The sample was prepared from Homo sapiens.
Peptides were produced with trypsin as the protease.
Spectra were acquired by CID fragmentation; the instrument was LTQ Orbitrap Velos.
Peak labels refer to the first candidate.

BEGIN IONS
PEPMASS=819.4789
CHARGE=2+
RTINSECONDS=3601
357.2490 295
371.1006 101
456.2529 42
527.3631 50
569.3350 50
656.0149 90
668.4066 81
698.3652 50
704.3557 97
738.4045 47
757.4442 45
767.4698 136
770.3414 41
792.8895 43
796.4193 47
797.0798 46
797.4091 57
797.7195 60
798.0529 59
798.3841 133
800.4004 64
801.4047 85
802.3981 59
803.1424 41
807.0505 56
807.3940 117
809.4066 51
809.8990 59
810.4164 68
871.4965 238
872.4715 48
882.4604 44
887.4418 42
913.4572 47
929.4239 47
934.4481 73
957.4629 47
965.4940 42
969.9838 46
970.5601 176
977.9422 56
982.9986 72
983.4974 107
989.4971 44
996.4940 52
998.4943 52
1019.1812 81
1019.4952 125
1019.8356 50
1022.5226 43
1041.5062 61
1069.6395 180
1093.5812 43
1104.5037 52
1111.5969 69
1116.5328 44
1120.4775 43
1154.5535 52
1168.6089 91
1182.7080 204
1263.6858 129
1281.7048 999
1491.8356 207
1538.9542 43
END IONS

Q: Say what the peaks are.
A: 357.2490 = y3 +PIK | 527.3631 = y5 +GI | 757.4442 = y7 +TE | 871.4965 = y8 +N | 970.5601 = y9 +V | 1069.6395 = y10 +V | 1182.7080 = y11 +I | 456.2529 = b5 | 569.3350 = b6 +I | 668.4066 = b7 +V | 767.4698 = b8 +V | 1111.5969 = b11 +NTE | 1168.6089 = b12 +G | 1281.7048 = b13 +I | 1491.8356 = b15 +PI | 1093.5812 = b11-H2O | 1263.6858 = b13-H2O

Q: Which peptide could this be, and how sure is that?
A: GVQ[+0.9840]GIIVVNTEGIPIK
ID confidence: 95%

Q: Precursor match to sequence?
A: m/z (calc) = 819.4773; error = +2.0 ppm.

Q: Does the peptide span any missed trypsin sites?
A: Count: 0.

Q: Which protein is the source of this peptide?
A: Dynein light chain roadblock-type 1 (DYNLRB1, Q9NP97), residues 16 to 31.

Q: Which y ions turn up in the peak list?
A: y3, y5, y7, y8, y9, y10 and y11.